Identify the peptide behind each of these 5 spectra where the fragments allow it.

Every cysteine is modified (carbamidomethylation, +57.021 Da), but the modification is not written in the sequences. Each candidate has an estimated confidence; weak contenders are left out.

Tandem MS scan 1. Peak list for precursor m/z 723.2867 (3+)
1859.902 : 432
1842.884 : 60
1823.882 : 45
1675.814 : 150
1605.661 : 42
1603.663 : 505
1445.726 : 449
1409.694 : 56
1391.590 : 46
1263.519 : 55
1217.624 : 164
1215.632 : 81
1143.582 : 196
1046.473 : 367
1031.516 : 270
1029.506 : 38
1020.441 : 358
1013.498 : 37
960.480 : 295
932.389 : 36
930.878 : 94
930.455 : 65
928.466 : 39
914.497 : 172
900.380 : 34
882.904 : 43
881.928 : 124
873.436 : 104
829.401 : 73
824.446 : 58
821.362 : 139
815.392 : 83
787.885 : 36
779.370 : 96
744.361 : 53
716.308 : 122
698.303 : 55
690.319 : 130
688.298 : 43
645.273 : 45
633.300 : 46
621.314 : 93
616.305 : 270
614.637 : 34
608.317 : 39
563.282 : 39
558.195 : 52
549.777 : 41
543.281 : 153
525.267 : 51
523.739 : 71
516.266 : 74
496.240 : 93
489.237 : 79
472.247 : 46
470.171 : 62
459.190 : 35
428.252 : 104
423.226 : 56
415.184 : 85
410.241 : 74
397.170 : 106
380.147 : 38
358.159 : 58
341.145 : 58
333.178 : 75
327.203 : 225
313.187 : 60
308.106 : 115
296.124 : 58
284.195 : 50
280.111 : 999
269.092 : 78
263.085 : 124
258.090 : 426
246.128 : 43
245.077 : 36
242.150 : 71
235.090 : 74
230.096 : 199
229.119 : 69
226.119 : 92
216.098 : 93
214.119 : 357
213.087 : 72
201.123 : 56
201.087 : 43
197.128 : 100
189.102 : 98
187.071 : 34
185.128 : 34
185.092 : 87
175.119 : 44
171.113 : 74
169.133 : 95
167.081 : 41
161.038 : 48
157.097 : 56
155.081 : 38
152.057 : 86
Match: CFPCPDQGCPQMGHYADK
Posterior probability: 99%
PTMs: only the fixed ones
Peak labels:
* 280.111 = a2
* 1603.663 = y14
* 1046.473 = y9
* 821.362 = y7
* 690.319 = y6
* 308.106 = b2
* 930.878 = y16 2+
* 496.240 = y4
* 333.178 = y3
* 523.739 = y9 2+
* 470.171 = int. PCPD
* 341.145 = int. PDQ
* 1263.519 = y11
* 558.195 = int. PDQGC
* 633.300 = y5
* 1391.590 = y12
* 932.389 = y8-NH3

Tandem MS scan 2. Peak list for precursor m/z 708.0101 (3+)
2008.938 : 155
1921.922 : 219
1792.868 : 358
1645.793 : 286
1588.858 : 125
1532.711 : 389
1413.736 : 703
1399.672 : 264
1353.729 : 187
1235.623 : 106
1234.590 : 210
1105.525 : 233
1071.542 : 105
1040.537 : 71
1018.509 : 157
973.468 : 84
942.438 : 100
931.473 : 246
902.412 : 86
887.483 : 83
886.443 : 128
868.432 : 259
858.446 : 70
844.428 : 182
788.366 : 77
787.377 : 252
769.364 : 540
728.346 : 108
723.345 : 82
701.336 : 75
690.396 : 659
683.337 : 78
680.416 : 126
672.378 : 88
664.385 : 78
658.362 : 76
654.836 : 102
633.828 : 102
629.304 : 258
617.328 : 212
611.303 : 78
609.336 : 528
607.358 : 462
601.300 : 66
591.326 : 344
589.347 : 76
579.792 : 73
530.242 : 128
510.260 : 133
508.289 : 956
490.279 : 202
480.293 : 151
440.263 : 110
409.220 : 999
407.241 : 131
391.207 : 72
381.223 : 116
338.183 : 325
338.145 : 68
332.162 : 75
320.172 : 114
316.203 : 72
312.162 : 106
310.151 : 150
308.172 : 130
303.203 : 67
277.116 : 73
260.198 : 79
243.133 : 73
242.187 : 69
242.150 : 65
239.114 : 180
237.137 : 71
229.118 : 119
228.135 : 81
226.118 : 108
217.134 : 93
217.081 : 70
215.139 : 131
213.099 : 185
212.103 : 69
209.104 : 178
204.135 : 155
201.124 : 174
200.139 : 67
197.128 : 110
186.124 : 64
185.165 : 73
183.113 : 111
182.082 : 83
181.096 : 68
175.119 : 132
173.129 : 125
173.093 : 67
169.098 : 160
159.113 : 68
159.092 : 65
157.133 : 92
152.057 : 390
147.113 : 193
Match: LSEFLSSAEIREEQCAPR
Posterior probability: 90%
PTMs: only the fixed ones
Peak labels:
* 1532.711 = y13
* 1792.868 = y15
* 1645.793 = y14
* 1921.922 = y16
* 617.328 = b11 2+
* 201.124 = b2
* 2008.938 = y17
* 175.119 = y1
* 173.129 = a2
* 183.113 = b2-H2O
* 723.345 = y12 2+
* 579.792 = y9 2+

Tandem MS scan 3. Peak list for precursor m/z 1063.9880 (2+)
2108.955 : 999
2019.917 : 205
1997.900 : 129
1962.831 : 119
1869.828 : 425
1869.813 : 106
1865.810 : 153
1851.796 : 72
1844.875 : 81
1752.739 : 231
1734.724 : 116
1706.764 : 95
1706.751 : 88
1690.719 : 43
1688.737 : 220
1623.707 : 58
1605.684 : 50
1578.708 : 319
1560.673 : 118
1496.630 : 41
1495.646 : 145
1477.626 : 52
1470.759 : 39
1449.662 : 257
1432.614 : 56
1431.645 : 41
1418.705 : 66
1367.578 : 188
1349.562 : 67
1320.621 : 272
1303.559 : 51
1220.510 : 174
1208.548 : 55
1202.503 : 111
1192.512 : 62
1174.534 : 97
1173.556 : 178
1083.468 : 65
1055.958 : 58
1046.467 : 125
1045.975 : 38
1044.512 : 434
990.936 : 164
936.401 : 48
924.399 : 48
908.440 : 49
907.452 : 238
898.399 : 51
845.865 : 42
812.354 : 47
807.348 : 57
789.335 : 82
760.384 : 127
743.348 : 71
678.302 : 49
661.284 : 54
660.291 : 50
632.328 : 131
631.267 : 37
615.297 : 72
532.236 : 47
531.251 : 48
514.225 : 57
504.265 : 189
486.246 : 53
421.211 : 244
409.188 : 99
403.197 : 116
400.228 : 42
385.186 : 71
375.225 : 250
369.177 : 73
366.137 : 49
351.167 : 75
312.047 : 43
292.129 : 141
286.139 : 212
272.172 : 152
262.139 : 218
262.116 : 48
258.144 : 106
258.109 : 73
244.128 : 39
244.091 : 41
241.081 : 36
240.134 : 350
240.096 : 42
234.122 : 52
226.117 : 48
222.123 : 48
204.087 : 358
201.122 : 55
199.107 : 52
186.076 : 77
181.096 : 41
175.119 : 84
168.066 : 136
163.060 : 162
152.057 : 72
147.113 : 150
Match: EKYQEEFEHFQQELDK
Posterior probability: 99%
PTMs: none
Peak labels:
* 1044.512 = y8
* 1869.828 = y14
* 240.134 = b2-H2O
* 1578.708 = y12
* 1320.621 = y10
* 1449.662 = y11
* 375.225 = y3
* 421.211 = b3
* 907.452 = y7
* 1752.739 = b13
* 1688.737 = y13-H2O
* 262.139 = y2
* 504.265 = y4
* 1367.578 = b10
* 1173.556 = y9
* 1220.510 = b9
* 990.936 = b15 2+
* 1865.810 = b14
* 147.113 = y1
* 1495.646 = b11
* 292.129 = int. YQ
* 632.328 = y5
* 1997.900 = y15
* 760.384 = y6
* 1962.831 = b15-H2O
* 1560.673 = y12-H2O
* 403.197 = b3-H2O
* 1734.724 = b13-H2O
* 1202.503 = b9-H2O
* 258.144 = b2
* 1706.764 = y13
* 789.335 = b6-H2O
* 258.109 = int. QE
* 1851.796 = y14-H2O
* 615.297 = y5-NH3
* 743.348 = y6-NH3
* 1349.562 = b10-H2O
* 1083.468 = b8
* 1623.707 = b12
* 807.348 = b6
* 1432.614 = y11-NH3
* 661.284 = b5-NH3
* 486.246 = y4-H2O
* 1477.626 = b11-H2O
* 1605.684 = b12-H2O
* 660.291 = b5-H2O
* 678.302 = b5
* 531.251 = b4-H2O
* 924.399 = b14-H2O 2+
* 936.401 = b7-H2O
* 812.354 = b12 2+
* 532.236 = b4-NH3
* 240.096 = int. QE-H2O
* 1431.645 = y11-H2O
* 244.128 = y2-H2O

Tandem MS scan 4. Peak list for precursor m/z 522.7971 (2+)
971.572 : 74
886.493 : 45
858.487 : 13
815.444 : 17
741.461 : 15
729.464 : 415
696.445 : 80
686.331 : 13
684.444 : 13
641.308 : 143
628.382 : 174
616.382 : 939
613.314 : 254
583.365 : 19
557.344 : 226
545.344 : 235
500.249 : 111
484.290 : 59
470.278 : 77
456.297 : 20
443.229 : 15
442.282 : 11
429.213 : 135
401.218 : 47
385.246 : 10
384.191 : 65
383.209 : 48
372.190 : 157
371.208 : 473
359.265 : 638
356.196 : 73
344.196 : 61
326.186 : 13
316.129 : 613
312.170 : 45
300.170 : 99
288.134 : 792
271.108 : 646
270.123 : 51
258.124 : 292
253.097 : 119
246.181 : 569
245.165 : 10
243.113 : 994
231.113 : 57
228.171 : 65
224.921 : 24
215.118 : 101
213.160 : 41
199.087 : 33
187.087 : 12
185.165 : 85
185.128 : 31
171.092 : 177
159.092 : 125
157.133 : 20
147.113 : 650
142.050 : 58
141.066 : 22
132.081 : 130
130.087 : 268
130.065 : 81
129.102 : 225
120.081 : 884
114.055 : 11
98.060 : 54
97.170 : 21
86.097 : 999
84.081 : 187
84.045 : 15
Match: QNTGVWLVK
Posterior probability: 55%
Peak labels:
* 86.097 = imm(L/I)
* 147.113 = y1
* 359.265 = y3
* 246.181 = y2
* 130.087 = y1-NH3
* 545.344 = y4
* 129.102 = y1-H2O
* 84.081 = imm(K-NH3)
* 372.190 = int. NTGV
* 159.092 = imm(W)
* 500.249 = b5
* 228.171 = y2-H2O
* 84.045 = imm(Q-NH3)
* 686.331 = b6

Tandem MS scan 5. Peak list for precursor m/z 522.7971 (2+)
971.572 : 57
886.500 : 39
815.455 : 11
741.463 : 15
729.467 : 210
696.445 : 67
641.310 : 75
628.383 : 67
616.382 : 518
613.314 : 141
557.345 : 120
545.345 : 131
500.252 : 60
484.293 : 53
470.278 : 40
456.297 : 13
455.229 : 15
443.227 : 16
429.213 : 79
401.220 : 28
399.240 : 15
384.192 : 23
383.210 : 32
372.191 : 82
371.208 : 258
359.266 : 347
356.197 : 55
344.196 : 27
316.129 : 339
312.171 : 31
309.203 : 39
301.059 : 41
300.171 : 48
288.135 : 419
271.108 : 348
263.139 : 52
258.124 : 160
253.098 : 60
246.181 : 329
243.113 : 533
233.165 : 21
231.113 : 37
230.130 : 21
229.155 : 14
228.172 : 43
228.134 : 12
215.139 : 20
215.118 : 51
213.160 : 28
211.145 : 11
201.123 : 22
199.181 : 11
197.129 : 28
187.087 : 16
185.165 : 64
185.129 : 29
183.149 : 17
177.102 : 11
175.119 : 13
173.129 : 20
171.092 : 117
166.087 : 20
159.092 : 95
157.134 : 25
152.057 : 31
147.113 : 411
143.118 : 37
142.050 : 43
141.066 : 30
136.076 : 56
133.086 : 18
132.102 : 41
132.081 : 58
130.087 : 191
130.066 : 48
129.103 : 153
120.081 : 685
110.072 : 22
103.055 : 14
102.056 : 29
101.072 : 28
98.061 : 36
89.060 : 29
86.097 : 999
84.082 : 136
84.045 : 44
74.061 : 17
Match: QNTGVWLVK
Posterior probability: 55%
Peak labels:
* 86.097 = imm(L/I)
* 147.113 = y1
* 359.266 = y3
* 246.181 = y2
* 130.087 = y1-NH3
* 129.103 = y1-H2O
* 84.082 = imm(K-NH3)
* 545.345 = y4
* 159.092 = imm(W)
* 372.191 = int. NTGV
* 500.252 = b5
* 84.045 = imm(Q-NH3)
* 228.172 = y2-H2O
* 101.072 = a1
* 74.061 = imm(T)
* 399.240 = int. VWL
* 229.155 = y2-NH3

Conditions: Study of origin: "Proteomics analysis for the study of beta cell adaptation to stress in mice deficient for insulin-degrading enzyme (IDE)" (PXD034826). The sample material stems from Mus musculus. For digestion, trypsin was used. Mass spectrometer used: timsTOF. The peak lists were processed by MaxQuant, which moves fragments of known charge to their 1+ m/z.